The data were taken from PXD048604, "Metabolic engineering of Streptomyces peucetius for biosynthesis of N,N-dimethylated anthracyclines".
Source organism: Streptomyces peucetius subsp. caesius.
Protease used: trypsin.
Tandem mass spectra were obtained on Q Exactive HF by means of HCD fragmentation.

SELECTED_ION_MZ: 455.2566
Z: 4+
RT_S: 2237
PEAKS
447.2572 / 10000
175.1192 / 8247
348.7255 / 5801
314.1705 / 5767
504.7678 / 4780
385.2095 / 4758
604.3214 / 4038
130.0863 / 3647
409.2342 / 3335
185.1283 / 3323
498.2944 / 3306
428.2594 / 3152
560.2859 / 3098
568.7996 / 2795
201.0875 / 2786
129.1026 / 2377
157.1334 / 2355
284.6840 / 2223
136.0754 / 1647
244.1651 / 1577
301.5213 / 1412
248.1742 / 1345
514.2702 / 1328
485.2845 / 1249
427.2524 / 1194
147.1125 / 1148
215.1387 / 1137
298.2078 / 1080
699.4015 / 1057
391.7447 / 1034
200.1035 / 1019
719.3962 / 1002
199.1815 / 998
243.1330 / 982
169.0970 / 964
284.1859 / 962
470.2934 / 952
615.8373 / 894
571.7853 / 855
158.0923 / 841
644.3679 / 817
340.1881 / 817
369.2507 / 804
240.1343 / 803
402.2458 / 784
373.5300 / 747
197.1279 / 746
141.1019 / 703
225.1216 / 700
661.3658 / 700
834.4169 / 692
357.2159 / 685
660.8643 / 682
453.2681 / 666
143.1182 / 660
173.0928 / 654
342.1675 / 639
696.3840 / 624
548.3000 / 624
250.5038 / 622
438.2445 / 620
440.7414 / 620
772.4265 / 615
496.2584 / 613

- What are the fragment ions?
  447.26 (y8++), 175.12 (y1), 314.17 (b3), 504.77 (y9++), 385.21 (internal AELA), 604.32 (y11++), 409.23 (y3), 185.13 (b2), 498.29 (b5), 428.26 (internal GTLR), 560.29 (y10-NH3++), 568.80 (y10++), 201.09 (internal AE), 157.13 (a2), 427.25 (b4), 215.14 (internal TL), 200.10 (internal AQ), 243.13 (internal EL), 158.09 (y1-NH3), 369.25 (internal LAIA), 197.13 (internal TL-H2O), 225.12 (internal EL-H2O), 661.37 (y12++ 13C), 660.86 (y12++), 173.09 (internal AE-CO), 696.38 (y13++), 548.30 (y4-NH3), 438.24 (y8-H2O++), 496.26 (y9-NH3++)

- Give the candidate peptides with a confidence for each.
  1. IAELAIAQDGGTLRPHR 99%